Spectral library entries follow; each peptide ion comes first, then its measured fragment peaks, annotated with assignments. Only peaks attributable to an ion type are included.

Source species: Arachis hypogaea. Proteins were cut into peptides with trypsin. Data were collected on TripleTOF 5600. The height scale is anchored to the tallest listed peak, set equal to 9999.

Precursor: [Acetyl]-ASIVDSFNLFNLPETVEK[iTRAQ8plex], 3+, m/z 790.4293
#1 183.0778;1886 [b2-H2O]
#2 201.0885;2198 [b2]
#3 286.1782;4901 [a3]
#4 296.1637;9999 [b3-H2O]
#5 302.1371;1026 [internal VDS]
#6 310.1412;3678 [internal PET-H2O]
#7 314.1721;8843 [b3]
#8 328.1552;1650 [internal PET]
#9 349.1538;1410 [internal SFN]
#10 375.2067;3963 [internal FNL]
#11 413.2423;4059 [b4]
#12 451.3189;7350 [y1]
#13 562.3567;1685 [y2-H2O]
#14 580.3599;7516 [y2]
#15 597.2979;1059 [b6-H2O]
#16 615.3058;1289 [b6]
#17 679.4360;1761 [y3]
#18 780.4839;2589 [y4]
#19 909.5193;1178 [y5]
#20 988.5579;1444 [y6-H2O]
#21 1006.5612;1642 [y6]
#22 1233.7131;1173 [y8]
Reliability: 99%

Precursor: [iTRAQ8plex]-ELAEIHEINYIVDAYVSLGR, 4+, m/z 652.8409
#1 110.0734;4338 [imm. H]
#2 136.0774;9999 [imm. Y]
#3 175.1213;1601 [y1]
#4 215.1172;1791 [y2-NH3]
#5 232.1427;1411 [y2]
#6 286.1398;1339 [internal VDA]
#7 345.2303;1609 [y3]
#8 432.2505;5473 [y4]
#9 434.2634;2259 [b1]
#10 531.3243;4909 [y5]
#11 677.3655;9140 [b9++]
#12 747.4022;4340 [y7-H2O]
#13 747.4305;3581 [b4]
#14 815.4423;1925 [b11++]
#15 860.5012;1222 [b5]
#16 979.5098;1226 [y9]
#17 979.5485;2939 [b6-H2O]
#18 997.5706;3479 [b6]
#19 1126.5946;7167 [b7]
#20 1239.6770;2351 [b8]
#21 1516.8004;6225 [b10]
#22 1843.9530;3093 [b13]
Reliability: 99%

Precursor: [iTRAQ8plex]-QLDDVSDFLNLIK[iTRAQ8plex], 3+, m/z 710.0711
#1 433.2632;4811 [b1]
#2 451.3199;9999 [y1]
#3 546.3586;1649 [b2]
#4 564.3981;4657 [y2]
#5 661.3708;2130 [b3]
#6 791.5322;1642 [y4]
#7 875.4854;2927 [b5]
#8 1077.5455;5005 [b7]
#9 1224.5845;1244 [b8]
#10 1337.6781;1341 [b9]
Reliability: 99%